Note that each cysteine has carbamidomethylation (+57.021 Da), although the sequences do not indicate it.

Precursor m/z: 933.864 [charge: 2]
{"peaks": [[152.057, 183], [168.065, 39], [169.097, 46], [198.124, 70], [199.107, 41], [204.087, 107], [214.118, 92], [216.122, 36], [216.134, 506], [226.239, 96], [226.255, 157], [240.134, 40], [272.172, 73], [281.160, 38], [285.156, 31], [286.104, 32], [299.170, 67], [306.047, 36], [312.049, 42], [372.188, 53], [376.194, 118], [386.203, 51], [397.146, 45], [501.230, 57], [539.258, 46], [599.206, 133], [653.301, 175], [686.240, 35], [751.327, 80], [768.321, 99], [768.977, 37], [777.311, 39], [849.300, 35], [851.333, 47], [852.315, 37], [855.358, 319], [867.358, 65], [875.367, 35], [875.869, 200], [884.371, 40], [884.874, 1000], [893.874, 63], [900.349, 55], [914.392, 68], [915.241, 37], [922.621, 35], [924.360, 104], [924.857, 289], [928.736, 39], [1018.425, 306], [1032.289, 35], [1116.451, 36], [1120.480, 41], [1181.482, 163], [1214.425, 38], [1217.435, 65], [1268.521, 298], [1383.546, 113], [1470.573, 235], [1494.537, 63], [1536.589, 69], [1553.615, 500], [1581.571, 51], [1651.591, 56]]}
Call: SKT(+79.97)SDSYYSDNYGGSR
ID confidence: 98%
Modified residues: phosphorylation on T3
Elemental formula: C74H108N21O34P
Intensity explained: 69%
Bonds covered: 11 of 15
Measured neutral mass: 1865.713 Da
Interpreted peaks:
884.874	parent-98^2+
216.134	b2
1553.615	y14-98
855.358	y8
1018.425	y9
1268.521	y11
924.857	parent-18^2+
1470.573	y13
653.301	y6
1181.482	y10
599.206	b5
376.194	y4
1383.546	y12
768.321	y7
751.327	b7-98
198.124	b2-18
914.392	b8-98
299.170	b3-98
501.230	b5-98
1651.591	y14
386.203	b4-98
539.258	y5
397.146	b3
199.107	b2-17
777.311	y14-98^2+
1214.425	b10
1116.451	b10-98
686.240	b6
849.300	b7

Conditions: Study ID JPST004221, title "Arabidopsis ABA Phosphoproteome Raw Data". Organism: Arabidopsis thaliana. Sample conditions: strain: Col-0; genotype: wild type; material: shoot; treatment: abscisic acid (ABA); dose: 50 µM; time: 90 min; extract: phosphopeptide enrichment (HAMMOC). enzyme=trypsin. MS2 spectra: HCD, acquired on Q Exactive.